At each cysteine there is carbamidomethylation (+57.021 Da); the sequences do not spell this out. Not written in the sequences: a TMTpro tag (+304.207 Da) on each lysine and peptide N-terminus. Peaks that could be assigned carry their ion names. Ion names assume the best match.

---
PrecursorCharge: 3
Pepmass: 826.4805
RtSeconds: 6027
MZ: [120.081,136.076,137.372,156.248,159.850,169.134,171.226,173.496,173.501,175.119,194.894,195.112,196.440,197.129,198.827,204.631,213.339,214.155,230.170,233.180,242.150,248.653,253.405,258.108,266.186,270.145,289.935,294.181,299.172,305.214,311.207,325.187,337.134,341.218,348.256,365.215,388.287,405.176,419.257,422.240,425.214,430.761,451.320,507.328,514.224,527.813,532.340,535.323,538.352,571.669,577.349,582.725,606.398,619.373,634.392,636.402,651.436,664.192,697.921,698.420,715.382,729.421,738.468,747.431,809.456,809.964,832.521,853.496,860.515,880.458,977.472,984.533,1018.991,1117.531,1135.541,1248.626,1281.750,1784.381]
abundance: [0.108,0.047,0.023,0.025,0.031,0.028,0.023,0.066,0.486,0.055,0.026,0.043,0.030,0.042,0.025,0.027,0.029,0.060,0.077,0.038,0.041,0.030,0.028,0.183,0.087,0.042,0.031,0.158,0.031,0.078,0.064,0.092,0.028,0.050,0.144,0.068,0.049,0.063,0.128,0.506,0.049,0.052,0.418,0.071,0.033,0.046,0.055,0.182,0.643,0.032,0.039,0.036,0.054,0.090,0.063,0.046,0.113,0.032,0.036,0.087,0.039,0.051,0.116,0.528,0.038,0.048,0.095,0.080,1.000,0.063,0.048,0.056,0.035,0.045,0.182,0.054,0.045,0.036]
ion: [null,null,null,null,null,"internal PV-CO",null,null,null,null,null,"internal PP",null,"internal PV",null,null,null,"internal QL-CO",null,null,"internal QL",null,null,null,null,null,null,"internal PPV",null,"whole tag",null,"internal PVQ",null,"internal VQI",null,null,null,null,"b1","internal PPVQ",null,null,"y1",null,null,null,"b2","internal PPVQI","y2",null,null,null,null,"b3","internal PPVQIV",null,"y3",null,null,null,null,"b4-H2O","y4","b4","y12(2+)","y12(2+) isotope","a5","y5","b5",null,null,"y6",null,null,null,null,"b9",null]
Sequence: NLSQLPPVQIVMDSLSK
How sure: 0.99
Other contenders: none in contention
Mods: only the fixed ones | Formula: C98[13C]14H191N23[15N]4O32S | Calculated mass: 2476.4220 Da | Precursor error: -1.0 ppm | Backbone bonds with an ion: 12 of 16 | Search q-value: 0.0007 | From protein: Hydroxyacid-oxoacid transhydrogenase, mitochondrial (Adhfe1, Q4QQW3) | Observed mass: 2476.420 Da | Order not shown by the fragments: P6-Q9, I10-V11

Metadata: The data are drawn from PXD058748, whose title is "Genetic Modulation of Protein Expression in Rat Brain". Biological source: Rattus norvegicus. The proteins underwent trypsin digestion. Instrument: Orbitrap Fusion; fragmentation: HCD.